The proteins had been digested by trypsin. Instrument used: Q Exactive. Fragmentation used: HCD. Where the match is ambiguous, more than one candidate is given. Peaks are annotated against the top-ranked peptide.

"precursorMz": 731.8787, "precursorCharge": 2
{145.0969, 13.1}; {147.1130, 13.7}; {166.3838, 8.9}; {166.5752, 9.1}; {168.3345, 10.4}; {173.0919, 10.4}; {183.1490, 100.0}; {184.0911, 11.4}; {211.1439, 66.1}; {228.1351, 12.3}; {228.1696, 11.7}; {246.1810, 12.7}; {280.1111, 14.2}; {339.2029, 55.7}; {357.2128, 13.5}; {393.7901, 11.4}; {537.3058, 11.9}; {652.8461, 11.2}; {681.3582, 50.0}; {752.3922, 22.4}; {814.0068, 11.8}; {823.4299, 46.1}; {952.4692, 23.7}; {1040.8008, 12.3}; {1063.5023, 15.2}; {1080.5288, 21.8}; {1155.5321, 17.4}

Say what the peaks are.
ion	m/z
y1	147.1130
y2	246.1810
y4	537.3058
y6	681.3582
y7	752.3922
y8	823.4299
y9	952.4692
y10	1080.5288
b2	173.0919
y2-H2O	228.1696
y3-NH3	357.2128
y10-NH3	1063.5023
a2	145.0969
int PL-CO	183.1490
int PL	211.1439
int QV	228.1351
int PLQ	339.2029

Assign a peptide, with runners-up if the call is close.
1) TAPLQEAAGSYQVK | 99%

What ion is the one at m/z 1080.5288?
m/z 1080.5288 represents y10, namely the last 10 residues (QEAAGSYQVK), charge 1+.

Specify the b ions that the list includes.
b2.

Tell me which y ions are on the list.
y1, y2, y4, y6, y7, y8, y9 and y10.

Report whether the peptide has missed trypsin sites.
Missed sites: 0.